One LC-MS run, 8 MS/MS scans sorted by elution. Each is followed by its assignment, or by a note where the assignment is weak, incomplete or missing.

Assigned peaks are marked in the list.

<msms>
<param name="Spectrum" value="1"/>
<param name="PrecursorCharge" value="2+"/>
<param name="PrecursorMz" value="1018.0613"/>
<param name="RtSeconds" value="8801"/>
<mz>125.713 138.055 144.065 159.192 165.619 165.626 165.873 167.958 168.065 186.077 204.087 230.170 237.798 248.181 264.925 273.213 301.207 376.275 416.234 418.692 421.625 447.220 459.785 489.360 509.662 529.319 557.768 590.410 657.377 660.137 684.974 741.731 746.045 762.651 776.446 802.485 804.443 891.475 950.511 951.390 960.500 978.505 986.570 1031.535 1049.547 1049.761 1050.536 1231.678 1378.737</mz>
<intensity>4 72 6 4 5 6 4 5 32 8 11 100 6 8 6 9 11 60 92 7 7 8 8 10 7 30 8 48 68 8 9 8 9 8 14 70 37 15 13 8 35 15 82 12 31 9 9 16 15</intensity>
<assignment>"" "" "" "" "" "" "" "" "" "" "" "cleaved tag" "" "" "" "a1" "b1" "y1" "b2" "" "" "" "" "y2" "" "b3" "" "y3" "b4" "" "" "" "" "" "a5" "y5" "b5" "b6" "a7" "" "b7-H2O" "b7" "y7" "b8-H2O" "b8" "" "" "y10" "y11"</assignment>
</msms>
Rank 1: (+229.16)-ADLQFSSAP(+15.99)APDTLK(+229.16)
Assignment confidence: 0.75
Neutral mass: 2034.108 Da

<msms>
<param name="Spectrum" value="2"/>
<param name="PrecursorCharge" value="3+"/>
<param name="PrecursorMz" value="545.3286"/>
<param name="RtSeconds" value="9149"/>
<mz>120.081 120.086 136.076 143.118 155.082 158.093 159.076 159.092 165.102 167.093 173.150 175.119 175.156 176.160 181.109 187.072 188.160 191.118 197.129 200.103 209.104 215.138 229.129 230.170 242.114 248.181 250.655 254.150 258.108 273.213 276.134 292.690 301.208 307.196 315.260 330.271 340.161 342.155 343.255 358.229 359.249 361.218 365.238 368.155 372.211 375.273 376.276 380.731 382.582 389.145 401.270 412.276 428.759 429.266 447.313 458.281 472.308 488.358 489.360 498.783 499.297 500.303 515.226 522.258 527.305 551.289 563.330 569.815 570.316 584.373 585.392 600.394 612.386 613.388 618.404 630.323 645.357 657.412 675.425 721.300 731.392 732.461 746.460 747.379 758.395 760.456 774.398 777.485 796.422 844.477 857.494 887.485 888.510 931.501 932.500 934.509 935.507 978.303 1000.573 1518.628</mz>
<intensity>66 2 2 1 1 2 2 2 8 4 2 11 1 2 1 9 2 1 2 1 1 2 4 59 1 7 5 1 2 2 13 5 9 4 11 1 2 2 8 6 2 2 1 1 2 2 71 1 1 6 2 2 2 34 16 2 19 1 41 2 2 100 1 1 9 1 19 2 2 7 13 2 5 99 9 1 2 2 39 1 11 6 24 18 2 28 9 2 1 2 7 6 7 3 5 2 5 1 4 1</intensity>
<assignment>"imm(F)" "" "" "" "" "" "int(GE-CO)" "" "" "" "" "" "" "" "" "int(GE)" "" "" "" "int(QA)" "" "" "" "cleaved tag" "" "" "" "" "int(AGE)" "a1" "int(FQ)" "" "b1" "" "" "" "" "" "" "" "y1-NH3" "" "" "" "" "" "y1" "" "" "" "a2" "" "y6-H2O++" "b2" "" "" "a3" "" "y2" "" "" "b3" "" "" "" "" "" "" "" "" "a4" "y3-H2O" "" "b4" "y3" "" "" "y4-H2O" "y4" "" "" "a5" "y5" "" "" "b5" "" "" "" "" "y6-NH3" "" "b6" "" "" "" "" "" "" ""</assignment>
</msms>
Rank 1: (+229.16)-AQALFQAGELK(+229.16)
Assignment confidence: 0.99
Mods: a TMT 6/10/11-plex tag on the N-terminus and a TMT 6/10/11-plex tag on K11
Error: +2.1 ppm
Bond coverage: 10 of 10
Protein's organism: Homo sapiens
Neutral mass: 1632.964 Da
Cleavage: one end was not made by the enzyme

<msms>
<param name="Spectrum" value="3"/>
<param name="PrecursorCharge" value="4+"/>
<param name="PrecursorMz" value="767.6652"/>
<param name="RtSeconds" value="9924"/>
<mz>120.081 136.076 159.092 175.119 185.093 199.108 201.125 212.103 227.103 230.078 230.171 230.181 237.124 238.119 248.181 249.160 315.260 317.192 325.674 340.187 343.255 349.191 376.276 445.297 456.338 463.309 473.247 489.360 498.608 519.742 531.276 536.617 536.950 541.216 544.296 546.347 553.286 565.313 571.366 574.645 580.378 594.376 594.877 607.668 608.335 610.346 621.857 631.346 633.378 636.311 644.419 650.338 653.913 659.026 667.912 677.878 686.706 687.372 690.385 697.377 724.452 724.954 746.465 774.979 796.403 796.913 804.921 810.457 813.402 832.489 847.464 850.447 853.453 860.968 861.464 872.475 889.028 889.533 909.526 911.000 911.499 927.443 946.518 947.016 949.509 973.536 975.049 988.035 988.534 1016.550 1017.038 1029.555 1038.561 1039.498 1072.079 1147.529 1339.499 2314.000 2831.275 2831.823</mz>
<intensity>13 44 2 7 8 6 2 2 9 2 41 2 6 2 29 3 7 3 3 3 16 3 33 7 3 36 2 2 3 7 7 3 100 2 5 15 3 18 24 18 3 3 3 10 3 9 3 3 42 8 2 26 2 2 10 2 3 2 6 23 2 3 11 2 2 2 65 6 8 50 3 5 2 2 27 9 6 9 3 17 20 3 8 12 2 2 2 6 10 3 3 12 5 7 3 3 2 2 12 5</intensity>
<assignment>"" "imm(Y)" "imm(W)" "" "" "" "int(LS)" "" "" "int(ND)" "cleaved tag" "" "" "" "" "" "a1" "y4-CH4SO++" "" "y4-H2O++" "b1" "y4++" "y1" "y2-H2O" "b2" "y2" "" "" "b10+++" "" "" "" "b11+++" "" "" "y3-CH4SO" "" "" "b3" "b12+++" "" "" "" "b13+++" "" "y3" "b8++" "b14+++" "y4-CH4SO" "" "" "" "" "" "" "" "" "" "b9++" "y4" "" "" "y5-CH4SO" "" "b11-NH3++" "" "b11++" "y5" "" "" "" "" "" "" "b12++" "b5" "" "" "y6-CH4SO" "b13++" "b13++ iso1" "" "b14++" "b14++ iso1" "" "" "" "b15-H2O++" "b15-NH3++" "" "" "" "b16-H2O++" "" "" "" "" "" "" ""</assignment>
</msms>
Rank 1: (+229.16)-IIDWDRLTHNDIVATTYLSM(+15.99)SK(+229.16) isolated at M+1
Assignment confidence: 0.99
Mods: a TMT 6/10/11-plex tag on the N-terminus, oxidation on M20 and a TMT 6/10/11-plex tag on K22
Bond coverage: 16 of 21
Protein's organism: Homo sapiens
Neutral mass: 3066.632 Da (M+1 peak)

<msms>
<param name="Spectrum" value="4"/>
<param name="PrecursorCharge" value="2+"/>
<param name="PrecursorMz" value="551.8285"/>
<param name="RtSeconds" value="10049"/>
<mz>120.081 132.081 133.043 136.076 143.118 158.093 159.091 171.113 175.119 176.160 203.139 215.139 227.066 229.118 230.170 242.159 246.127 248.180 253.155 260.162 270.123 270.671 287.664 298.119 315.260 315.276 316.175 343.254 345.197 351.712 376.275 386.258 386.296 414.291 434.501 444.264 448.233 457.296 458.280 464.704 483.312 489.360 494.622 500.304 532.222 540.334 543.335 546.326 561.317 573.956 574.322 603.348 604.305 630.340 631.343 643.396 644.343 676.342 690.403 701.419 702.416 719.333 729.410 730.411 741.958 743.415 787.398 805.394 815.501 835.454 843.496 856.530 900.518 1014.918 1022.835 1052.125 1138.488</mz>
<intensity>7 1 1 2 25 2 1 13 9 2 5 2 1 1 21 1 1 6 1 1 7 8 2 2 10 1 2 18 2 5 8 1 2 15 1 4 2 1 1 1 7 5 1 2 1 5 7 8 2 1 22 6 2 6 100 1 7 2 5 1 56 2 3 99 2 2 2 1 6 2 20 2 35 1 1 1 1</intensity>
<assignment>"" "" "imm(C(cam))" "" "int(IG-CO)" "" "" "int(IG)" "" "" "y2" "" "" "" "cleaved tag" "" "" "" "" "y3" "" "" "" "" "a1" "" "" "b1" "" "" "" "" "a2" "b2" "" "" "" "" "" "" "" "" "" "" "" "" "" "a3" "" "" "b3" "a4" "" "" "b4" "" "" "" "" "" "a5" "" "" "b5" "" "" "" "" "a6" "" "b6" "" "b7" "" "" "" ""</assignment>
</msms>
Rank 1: (+229.16)-LAC(+57.02)GVIGIA
Assignment confidence: 0.99
Mods: a TMT 6/10/11-plex tag on the N-terminus and carbamidomethylation on C3
Error: +0.5 ppm
Bond coverage: 7 of 8
Protein's organism: Homo sapiens
Neutral mass: 1101.642 Da
Cleavage: one end was not made by the enzyme

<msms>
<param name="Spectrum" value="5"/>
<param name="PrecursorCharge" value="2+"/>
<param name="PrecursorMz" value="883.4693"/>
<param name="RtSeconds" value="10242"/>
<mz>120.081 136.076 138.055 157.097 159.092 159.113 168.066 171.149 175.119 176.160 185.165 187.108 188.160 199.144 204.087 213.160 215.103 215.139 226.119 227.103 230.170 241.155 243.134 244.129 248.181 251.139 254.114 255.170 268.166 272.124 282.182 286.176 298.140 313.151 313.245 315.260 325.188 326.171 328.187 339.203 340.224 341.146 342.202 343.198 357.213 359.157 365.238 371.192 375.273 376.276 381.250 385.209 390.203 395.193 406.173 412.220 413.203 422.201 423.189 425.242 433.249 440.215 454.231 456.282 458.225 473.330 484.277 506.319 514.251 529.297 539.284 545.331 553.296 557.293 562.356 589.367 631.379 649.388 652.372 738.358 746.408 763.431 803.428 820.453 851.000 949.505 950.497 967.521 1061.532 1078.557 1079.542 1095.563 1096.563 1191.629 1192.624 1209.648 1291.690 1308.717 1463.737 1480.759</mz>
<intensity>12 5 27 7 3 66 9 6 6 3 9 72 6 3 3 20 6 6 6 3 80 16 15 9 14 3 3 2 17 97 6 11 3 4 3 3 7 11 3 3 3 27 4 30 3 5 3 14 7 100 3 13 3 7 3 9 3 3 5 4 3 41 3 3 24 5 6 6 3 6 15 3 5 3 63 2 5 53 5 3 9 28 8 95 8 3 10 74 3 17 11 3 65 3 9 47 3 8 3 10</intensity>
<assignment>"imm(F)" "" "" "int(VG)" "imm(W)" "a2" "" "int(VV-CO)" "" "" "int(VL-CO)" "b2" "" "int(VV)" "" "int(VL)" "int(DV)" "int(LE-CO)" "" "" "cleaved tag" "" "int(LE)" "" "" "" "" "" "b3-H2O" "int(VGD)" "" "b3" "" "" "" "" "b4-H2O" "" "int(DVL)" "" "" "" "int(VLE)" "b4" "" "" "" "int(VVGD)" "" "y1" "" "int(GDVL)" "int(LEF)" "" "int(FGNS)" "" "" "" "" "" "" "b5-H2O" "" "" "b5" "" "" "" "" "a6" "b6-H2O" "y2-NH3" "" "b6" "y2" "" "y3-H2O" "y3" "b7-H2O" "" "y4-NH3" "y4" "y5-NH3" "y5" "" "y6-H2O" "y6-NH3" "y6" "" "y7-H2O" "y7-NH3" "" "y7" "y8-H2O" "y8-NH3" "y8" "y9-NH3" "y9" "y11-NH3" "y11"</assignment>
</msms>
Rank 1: SVVGDVLEFGNSWK(+229.16)
Assignment confidence: 0.99
Mods: a TMT 6/10/11-plex tag on K14
Error: -0.5 ppm
Bond coverage: 12 of 13
Protein's organism: Homo sapiens
Neutral mass: 1764.924 Da

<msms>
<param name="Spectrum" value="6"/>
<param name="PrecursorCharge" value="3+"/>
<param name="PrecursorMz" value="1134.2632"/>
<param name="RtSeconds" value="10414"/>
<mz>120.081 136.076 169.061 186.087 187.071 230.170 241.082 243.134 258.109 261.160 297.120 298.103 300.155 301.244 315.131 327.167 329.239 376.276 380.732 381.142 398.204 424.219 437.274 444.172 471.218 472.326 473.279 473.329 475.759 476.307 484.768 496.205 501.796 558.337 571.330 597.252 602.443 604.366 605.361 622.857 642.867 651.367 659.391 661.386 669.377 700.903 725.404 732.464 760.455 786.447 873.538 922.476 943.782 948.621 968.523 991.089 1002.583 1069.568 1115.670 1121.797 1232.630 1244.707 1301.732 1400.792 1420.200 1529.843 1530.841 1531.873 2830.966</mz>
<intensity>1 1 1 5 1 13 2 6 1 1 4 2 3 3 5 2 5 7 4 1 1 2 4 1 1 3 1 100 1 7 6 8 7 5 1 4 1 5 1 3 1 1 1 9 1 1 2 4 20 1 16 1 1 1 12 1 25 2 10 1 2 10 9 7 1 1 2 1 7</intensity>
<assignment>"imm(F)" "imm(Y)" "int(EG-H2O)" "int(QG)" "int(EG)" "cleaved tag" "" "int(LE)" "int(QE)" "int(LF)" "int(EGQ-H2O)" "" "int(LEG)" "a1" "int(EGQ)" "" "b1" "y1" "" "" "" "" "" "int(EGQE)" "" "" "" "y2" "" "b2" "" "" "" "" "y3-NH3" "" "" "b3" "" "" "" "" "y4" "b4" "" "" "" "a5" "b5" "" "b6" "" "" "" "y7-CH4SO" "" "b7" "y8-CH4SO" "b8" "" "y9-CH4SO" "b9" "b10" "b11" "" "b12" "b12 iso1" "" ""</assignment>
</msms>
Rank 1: (+229.16)-VFQGVLELEGVEGQELFYTPEM(+15.99)ADPK(+229.16) isolated at M+1
Assignment confidence: 0.80
Not ruled out: (+229.16)-VFQGVLELEGVEGQELFYTP(+15.99)EMADPK(+229.16) isolated at M+1 (0.10)
These differ only in where the modification sits.
Protein's organism: Homo sapiens
Neutral mass: 3399.768 Da (M+1 peak)

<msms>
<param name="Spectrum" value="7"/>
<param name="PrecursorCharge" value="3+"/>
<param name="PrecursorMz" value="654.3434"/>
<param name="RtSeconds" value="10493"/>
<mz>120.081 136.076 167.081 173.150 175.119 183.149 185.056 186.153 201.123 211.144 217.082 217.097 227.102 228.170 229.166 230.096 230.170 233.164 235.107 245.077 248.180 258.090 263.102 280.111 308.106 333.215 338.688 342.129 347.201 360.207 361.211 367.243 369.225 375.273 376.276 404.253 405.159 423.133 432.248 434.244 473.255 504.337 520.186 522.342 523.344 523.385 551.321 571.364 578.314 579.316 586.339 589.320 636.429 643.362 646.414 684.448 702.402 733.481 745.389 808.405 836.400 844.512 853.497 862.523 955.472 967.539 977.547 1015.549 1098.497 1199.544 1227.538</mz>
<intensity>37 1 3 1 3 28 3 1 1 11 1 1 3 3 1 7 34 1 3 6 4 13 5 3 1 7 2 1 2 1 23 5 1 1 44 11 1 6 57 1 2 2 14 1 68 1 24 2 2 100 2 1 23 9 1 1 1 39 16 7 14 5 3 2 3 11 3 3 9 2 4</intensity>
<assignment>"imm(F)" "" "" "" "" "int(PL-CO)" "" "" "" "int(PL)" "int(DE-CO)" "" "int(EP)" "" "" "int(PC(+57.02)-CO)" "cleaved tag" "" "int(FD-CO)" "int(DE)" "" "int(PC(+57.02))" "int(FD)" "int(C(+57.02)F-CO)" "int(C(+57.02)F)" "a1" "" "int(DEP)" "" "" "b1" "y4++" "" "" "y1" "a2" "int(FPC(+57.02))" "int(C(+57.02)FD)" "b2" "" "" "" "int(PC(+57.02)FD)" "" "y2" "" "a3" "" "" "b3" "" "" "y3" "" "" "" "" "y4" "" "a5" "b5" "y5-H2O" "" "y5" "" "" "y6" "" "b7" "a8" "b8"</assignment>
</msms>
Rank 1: (+229.16)-MAFPC(+57.02)FDEPLFK(+229.16) isolated at M+1
Assignment confidence: 0.99
Mods: a TMT 6/10/11-plex tag on the N-terminus, carbamidomethylation on C5 and a TMT 6/10/11-plex tag on K12
Bond coverage: 10 of 11
Protein's organism: Homo sapiens
Neutral mass: 1960.008 Da (M+1 peak)

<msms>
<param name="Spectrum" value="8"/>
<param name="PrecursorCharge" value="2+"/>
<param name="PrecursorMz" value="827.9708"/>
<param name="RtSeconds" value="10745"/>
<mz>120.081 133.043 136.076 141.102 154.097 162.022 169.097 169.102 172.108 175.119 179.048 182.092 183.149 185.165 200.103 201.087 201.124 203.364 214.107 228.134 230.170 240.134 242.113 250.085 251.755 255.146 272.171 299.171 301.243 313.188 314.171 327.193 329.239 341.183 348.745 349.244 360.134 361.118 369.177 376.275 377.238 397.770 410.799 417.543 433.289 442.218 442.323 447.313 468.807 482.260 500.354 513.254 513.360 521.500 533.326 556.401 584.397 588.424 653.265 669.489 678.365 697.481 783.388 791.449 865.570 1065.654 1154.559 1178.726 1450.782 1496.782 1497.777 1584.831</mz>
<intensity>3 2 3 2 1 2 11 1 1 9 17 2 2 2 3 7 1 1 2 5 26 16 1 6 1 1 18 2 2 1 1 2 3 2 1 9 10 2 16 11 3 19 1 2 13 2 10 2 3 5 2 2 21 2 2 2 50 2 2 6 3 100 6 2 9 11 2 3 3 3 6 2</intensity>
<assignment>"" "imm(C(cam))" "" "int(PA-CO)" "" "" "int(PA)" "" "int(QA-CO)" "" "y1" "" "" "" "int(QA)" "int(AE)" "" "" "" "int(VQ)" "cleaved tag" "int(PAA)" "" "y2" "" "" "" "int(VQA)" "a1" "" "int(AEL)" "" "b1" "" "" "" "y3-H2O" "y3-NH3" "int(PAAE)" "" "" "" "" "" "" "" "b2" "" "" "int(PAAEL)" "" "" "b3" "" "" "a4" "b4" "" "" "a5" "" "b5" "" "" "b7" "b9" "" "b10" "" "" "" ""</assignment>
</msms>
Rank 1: (+229.16)-VLAALPAAELVQAC(+57.02)
Assignment confidence: 0.99
Mods: a TMT 6/10/11-plex tag on the N-terminus and carbamidomethylation on C14
Error: -3.4 ppm
Bond coverage: 10 of 13
Protein's organism: Homo sapiens
Neutral mass: 1653.927 Da
Cleavage: one end was not made by the enzyme

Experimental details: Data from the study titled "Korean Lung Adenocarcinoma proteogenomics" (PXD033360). The sample analysed here came from Homo sapiens. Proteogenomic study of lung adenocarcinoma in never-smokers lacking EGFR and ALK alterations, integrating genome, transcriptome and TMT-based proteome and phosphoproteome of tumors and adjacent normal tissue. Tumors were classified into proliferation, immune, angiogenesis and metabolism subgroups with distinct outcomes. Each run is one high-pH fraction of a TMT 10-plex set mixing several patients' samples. Recorded for this sample: material: lung tissue; clinical group: never-smoker lung adenocarcinoma without EGFR or ALK alteration; extract: tryptic peptides, high-pH reversed-phase fraction, global proteome; fraction: 15. Proteins were proteolysed with trypsin. Instrument used: Q Exactive. Fragmentation used: HCD.